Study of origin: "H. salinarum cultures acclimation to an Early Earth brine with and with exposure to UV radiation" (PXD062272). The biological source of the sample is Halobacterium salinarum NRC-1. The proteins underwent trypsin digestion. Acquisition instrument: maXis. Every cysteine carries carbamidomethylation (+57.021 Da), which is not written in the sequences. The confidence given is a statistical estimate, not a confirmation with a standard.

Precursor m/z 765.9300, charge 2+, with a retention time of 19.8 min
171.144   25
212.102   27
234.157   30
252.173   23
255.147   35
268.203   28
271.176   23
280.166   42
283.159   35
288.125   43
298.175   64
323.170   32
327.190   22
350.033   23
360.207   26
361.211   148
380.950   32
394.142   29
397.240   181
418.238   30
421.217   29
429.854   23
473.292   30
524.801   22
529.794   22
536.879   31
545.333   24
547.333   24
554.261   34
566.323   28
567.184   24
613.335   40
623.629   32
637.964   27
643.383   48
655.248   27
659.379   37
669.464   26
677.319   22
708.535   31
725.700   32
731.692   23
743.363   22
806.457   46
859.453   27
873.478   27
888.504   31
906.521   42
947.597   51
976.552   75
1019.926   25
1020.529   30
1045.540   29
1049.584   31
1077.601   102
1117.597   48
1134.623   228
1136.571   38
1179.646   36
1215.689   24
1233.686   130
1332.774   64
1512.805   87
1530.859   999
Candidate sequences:
#1 TPVVGTAVFNALVSR (0.99)
Molecular formula: C69H115N19O20; Monoisotopic mass: 1529.8566 Da; Precursor mass error: -7.3 ppm; Matched intensity: 55%; From protein: Alpha/beta hydrolase fold protein (VNG_0675C, Q9HRJ0); Residues: 173-187; Order not fixed by the main ion series: T1-P2, A7-V8, A11-R15
Peak labels:
ion	m/z
b3-H2O	280.166
b3	298.175
b4	397.240
y5	545.333
y6	659.379
y7	806.457
y9	976.552
y10	1077.601
y11-NH3	1117.597
y11	1134.623
y12-H2O	1215.689
y12	1233.686
y13	1332.774
p	1530.859